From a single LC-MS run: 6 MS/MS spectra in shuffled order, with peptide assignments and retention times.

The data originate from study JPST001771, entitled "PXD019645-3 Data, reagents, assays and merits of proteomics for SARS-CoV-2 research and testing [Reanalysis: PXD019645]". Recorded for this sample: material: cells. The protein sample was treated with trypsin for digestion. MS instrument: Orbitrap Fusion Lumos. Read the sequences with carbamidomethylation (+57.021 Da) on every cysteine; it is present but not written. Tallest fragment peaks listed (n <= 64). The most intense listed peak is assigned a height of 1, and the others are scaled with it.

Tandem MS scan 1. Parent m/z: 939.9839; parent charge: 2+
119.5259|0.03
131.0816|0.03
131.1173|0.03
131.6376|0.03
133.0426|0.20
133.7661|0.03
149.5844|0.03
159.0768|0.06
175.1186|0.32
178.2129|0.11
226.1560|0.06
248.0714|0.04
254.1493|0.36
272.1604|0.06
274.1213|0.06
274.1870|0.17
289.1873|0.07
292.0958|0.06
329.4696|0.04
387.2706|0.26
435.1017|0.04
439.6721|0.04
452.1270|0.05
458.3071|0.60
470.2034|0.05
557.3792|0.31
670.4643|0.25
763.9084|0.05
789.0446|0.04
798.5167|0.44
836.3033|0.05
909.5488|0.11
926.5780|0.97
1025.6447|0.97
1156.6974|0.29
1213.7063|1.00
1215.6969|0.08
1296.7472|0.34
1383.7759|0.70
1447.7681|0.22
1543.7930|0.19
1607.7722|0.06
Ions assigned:
175.1186: y1 +R
274.1870: y2 +V
387.2706: y3 +L
458.3071: y4 +A
557.3792: y5 +V
670.4643: y6 +L
798.5167: y7 +Q
926.5780: y8 +Q
1025.6447: y9 +V
1213.7063: y11 +GM
1447.7681: y13 +SM(ox)
159.0768: b2 +GT
272.1604: b3 +L
909.5488: y8-17
1296.7472: y12-64
1383.7759: y13-64
254.1493: b3-18
836.3033: b8-18
131.0816: a2
248.0714: internal CS
274.1213: internal LC
292.0958: internal SM(ox)G
452.1270: internal CSM(ox)G
133.0426: imm(C(cam))
Call: GTLCSM(ox)GMVQQLVALVR
Assignment confidence: confident
Recorded at 15.8 min

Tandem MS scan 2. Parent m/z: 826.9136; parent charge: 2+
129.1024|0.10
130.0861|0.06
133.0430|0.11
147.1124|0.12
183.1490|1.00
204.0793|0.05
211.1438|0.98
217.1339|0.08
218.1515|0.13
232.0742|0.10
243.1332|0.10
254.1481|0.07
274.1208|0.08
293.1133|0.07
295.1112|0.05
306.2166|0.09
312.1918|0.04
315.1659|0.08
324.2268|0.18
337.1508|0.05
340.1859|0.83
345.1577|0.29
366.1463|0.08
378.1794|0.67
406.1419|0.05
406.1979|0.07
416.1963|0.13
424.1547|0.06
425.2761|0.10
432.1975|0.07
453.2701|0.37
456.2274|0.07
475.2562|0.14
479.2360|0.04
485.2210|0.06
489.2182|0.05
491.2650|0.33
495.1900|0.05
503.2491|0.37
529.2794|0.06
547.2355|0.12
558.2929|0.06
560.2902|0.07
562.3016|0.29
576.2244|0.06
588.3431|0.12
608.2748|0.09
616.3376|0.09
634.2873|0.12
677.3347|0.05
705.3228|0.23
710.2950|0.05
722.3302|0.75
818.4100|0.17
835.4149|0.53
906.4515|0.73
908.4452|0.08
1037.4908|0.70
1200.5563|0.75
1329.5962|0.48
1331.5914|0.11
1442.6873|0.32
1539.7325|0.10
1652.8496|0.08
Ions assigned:
147.1124: y1 +K
218.1515: y2 +A
378.1794: y3 +C
491.2650: y4 +L
562.3016: y5 +A
722.3302: y6 +C
835.4149: y7 +I
906.4515: y8 +A
1037.4908: y9 +M
1200.5563: y10 +Y
1329.5962: y11 +E
1442.6873: y12 +L
1539.7325: y13 +P
211.1438: b2 +LP
324.2268: b3 +L
453.2701: b4 +E
616.3376: b5 +Y
818.4100: b7 +MA
129.1024: y1-18
130.0861: y1-17
306.2166: b3-18
183.1490: a2
425.2761: a4
204.0793: internal CA-28
232.0742: internal CA
243.1332: internal LE
274.1208: internal IC
293.1133: internal EY
295.1112: internal YM
340.1859: internal PLE
345.1577: internal AIC
366.1463: internal YMA
406.1419: internal EYM-18
406.1979: internal LEY
416.1963: internal AICA
424.1547: internal EYM
495.1900: internal EYMA
503.2491: internal PLEY
634.2873: internal PLEYM
705.3228: internal PLEYMA
133.0430: imm(C(cam))
Call: LPLEYMAICALCAK
Assignment confidence: confident
Recorded at 15.1 min

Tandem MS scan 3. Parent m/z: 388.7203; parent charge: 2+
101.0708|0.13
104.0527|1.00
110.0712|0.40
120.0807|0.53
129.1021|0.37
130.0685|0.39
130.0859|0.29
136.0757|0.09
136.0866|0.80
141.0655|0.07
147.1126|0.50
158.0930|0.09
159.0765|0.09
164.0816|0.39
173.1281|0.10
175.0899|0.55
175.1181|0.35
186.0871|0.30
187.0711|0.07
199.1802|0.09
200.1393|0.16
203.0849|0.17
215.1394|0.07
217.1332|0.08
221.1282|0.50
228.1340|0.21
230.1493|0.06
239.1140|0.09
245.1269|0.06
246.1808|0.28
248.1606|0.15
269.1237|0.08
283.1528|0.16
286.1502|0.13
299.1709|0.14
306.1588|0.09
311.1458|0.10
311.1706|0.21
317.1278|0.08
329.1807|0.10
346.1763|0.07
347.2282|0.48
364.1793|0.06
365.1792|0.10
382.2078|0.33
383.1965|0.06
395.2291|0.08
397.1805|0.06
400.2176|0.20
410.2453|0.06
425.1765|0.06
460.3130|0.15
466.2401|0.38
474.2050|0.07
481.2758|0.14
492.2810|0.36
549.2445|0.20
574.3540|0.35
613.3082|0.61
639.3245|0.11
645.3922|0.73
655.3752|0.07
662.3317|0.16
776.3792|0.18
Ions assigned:
147.1126: y1 +K
246.1808: y2 +V
347.2282: y3 +T
460.3130: y4 +I
574.3540: y5 +N
645.3922: y6 +A
203.0849: b2 +MA
317.1278: b3 +N
129.1021: y1-18
130.0859: y1-17
175.0899: a2
299.1709: internal ANI
311.1706: internal NIT-18
329.1807: internal NIT
400.2176: internal ANIT
104.0527: imm(M)
Call: MANITVK
Assignment confidence: confident
Recorded at 5.4 min

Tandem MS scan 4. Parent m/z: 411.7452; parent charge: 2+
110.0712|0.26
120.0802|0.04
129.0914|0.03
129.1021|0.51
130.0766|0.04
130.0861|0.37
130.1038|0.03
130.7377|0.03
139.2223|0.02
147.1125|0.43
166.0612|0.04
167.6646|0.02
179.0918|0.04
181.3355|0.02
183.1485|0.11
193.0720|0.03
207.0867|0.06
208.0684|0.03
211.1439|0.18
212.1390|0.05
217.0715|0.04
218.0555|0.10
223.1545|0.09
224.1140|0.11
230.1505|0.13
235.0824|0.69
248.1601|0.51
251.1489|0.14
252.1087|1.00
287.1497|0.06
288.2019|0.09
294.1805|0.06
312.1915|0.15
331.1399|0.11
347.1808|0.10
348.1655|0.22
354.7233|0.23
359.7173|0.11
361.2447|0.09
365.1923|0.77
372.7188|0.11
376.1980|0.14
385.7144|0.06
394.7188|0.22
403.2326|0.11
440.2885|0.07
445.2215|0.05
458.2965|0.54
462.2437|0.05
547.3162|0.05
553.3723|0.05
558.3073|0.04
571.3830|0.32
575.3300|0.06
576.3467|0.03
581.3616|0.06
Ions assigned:
147.1125: y1 +K
248.1601: y2 +T
361.2447: y3 +L
458.2965: y4 +P
571.3830: y5 +L
354.7233: y6^2 +H
252.1087: b2 +NH
365.1923: b3 +L
462.2437: b4 +P
575.3300: b5 +L
129.1021: y1-18
130.0861: y1-17
230.1505: y2-18
440.2885: y4-18
553.3723: y5-18
235.0824: b2-17
347.1808: b3-18
348.1655: b3-17
445.2215: b4-17
558.3073: b5-17
224.1140: a2
403.2326: prec-17^2
183.1485: internal LP-28
211.1439: internal LP
223.1545: internal HL-28
251.1489: internal HL
294.1805: internal PLT-18
312.1915: internal PLT
110.0712: imm(H)
130.1038: y1-18 isotope
Call: NHLPLTK
Assignment confidence: confident
Recorded at 3.5 min

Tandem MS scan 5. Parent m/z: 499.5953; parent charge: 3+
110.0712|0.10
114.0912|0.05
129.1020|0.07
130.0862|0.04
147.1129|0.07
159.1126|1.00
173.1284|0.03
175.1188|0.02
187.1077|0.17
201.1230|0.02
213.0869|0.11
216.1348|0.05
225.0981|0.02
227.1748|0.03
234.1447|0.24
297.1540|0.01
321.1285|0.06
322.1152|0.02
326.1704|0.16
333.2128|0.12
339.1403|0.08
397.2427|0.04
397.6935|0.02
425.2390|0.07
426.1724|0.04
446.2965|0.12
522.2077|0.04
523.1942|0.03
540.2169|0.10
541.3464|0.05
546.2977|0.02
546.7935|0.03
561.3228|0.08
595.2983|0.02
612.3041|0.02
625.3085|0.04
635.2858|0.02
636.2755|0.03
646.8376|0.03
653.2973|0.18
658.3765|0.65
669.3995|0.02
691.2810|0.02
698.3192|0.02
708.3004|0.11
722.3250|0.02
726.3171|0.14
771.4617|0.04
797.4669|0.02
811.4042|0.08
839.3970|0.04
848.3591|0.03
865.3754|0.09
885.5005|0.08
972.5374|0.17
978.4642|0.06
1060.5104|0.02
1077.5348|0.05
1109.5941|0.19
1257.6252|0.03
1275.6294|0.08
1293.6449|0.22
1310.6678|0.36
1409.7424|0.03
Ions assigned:
147.1129: y1 +K
234.1447: y2 +S
333.2128: y3 +V
446.2965: y4 +I
561.3228: y5 +D
658.3765: y6 +P
771.4617: y7 +L
885.5005: y8 +N
972.5374: y9 +S
1109.5941: y10 +H
1310.6678: y12 +SN
1409.7424: y13 +V
187.1077: b2 +SV
726.3171: b7
839.3970: b8 +L
129.1020: y1-18
130.0862: y1-17
216.1348: y2-18
546.2977: y10-18^2
1293.6449: y12-17
646.8376: y12-18^2
708.3004: b7-18
159.1126: a2
698.3192: a7
811.4042: a8
213.0869: internal PD
225.0981: internal HS
321.1285: internal SNH-18
326.1704: internal LPD
339.1403: internal SNH
425.2390: internal PDIV
426.1724: internal SNHS
110.0712: imm(H)
Call: SVSNHSNLPDIVSK
Assignment confidence: confident
Recorded at 6.7 min

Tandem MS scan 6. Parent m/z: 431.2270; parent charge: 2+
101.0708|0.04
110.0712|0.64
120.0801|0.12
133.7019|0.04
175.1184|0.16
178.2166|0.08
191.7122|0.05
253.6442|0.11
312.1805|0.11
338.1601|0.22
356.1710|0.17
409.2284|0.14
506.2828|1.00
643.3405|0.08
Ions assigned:
175.1184: y1 +R
312.1805: y2 +H
409.2284: y3 +P
506.2828: y4 +P
253.6442: y4^2
643.3405: y5 +H
356.1710: b3 +AFH
338.1601: b3-18
110.0712: imm(H)
120.0801: imm(F)
Call: AFHPPHR
Assignment confidence: confident
Recorded at 2.3 min